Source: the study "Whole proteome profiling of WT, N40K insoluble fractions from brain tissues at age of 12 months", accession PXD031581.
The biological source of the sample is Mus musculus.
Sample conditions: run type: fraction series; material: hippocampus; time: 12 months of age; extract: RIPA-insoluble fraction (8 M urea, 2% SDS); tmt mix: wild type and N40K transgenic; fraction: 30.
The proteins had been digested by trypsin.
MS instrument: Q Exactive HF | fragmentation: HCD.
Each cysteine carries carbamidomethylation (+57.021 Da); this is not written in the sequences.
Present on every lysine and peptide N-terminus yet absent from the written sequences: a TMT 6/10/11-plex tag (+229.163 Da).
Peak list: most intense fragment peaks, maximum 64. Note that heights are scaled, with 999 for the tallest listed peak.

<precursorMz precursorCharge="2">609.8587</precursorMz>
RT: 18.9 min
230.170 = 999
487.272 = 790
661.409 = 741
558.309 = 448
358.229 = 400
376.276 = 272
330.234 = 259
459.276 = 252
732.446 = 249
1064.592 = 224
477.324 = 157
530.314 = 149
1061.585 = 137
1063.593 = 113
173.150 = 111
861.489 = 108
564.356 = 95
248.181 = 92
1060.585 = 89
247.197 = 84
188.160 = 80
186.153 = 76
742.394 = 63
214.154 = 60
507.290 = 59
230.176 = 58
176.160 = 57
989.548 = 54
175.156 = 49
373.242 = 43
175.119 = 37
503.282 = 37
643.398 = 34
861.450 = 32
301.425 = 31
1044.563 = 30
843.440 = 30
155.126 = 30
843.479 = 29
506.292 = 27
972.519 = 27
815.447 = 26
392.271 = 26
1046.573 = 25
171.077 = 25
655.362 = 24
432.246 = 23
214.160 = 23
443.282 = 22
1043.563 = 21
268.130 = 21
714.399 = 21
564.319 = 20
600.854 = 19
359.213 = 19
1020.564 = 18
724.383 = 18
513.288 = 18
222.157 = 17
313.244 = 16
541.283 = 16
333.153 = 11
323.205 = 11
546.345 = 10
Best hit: QEAPSTK (very high, 99%)
Modifications: only the fixed ones | Mass error: +0.6 ppm | Bond coverage: 6 of 6 | Protein: Neural cell adhesion molecule 1 (Ncam1, P13595) | Position in protein: 975-981 | Protein's organism: Mus musculus
Assigned peaks: 230.170 [cleaved tag]; 330.234 [a1]; 358.229 [b1]; 376.276 [y1]; 459.276 [a2]; 477.324 [y2]; 487.272 [b2]; 530.314 [a3]; 541.283 [b3-NH3]; 546.345 [y3-H2O]; 558.309 [b3]; 564.356 [y3]; 600.854 [prec-H2O++]; 643.398 [y4-H2O]; 655.362 [b4]; 661.409 [y4]; 714.399 [a5]; 724.383 [b5-H2O]; 732.446 [y5]; 742.394 [b5]; 815.447 [a6]; 843.440 [b6]; 843.479 [y6-H2O]; 861.489 [y6]